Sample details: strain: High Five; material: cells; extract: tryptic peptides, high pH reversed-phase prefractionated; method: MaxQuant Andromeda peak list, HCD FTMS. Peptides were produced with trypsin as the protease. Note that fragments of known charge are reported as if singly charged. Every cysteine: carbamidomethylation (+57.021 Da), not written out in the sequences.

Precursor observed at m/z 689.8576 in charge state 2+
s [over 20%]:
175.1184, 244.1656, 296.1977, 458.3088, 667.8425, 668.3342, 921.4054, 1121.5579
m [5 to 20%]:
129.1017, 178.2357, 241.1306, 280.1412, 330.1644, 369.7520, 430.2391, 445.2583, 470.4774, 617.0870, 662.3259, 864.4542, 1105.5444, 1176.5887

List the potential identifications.
* TRQEYQDIAVR, 0.99

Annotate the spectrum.
y1 175.1184
b2-NH3 241.1306
y4 458.3088
y7 864.4542
b7 921.4054
y9 1121.5579